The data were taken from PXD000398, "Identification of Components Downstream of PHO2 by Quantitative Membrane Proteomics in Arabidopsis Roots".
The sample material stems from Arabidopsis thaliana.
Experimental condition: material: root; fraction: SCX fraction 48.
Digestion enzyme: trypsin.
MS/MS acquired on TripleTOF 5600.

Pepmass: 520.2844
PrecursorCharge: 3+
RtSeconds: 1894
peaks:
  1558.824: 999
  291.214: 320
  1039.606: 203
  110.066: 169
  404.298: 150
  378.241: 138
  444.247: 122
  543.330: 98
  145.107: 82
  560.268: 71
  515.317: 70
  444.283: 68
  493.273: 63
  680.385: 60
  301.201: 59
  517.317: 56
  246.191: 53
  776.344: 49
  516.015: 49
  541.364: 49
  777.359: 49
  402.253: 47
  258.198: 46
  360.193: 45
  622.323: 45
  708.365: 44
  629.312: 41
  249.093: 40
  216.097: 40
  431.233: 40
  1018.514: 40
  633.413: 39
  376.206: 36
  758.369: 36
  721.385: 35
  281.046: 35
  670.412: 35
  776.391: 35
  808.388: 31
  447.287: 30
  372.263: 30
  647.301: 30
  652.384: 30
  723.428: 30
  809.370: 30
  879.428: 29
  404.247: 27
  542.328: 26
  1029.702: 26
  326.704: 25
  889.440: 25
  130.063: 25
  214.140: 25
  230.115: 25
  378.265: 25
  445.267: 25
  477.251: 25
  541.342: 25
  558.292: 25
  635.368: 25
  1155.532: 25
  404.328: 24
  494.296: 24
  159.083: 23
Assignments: 291.214 = y1; 404.298 = y2; 541.364 = y3; 670.412 = y4; 360.193 = b2; 431.233 = b3; 647.301 = b5; 776.344 = b6; 889.440 = b7; 1155.532 = b9; 652.384 = y4-H2O; 326.704 = y4-H2O(2+); 629.312 = b5-H2O; 1558.824 = p; 145.107 = cleaved tag
Leading candidate: (+144.10)-SQAESEIEHLK(+144.10) (very strong)
Calculated mass: 1557.8242 Da
Error: +4.6 ppm
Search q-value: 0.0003
Precursor neutral mass: 1557.831 Da
Residues whose order the peaks leave open: S1-Q2, E4-S5